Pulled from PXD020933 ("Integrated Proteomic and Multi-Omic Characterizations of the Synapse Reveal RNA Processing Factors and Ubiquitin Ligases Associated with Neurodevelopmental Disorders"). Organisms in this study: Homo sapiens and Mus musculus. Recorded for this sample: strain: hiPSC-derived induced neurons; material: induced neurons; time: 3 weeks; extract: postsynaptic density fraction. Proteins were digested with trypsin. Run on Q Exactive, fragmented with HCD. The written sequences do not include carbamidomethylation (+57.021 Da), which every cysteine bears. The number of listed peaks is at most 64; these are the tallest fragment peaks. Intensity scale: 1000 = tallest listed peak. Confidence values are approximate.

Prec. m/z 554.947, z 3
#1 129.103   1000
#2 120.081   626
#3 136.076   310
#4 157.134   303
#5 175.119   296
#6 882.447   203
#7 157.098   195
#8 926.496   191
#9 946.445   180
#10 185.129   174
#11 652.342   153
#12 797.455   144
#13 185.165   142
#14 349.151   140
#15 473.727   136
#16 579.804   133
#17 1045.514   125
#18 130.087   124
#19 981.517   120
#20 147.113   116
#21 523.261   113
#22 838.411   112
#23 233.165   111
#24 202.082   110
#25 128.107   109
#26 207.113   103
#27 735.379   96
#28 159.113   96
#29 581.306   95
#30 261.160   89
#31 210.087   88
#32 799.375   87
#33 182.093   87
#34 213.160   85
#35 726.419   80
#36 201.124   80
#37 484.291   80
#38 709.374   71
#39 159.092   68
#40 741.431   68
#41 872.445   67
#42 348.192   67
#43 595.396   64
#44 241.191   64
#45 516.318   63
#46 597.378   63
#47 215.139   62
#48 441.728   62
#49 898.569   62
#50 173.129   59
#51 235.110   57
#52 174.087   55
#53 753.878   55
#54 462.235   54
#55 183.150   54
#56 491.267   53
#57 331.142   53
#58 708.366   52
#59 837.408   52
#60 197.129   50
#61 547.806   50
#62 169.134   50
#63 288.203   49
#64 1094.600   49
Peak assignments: 175.119: y1 | 581.306: y4 | 652.342: y5 | 799.375: y6 | 946.445: y7 | 473.727: y7^2 | 1045.514: y8 | 523.261: y8^2 | 579.804: y9^2 | 753.878: y12^2 | 157.098: b2 | 735.379: y6-64 | 882.447: y7-64 | 441.728: y7-64^2 | 981.517: y8-64 | 1094.600: y9-64 | 547.806: y9-64^2 | 129.103: a2 | 174.087: int NS-28 | 185.165: int LV-28 | 202.082: int NS | 207.113: int SF-28 | 213.160: int LV | 233.165: int FL-28 | 235.110: int SF | 261.160: int FL | 331.142: int NSF-18 | 348.192: int SFL | 349.151: int NSF | 462.235: int NSFL | 120.081: imm. F | 136.076: imm. Y
Potential peptides:
* GVNSFLVFM[Oxidation]AYKDR (90%)
Mods: oxidation on M9; Elemental formula: C76H115N19O21S; Theoretical neutral mass: 1661.8236 Da; Explained intensity: 64%; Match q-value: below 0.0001; Order taken from the database: G1-V2, N3-F5, Y11-D13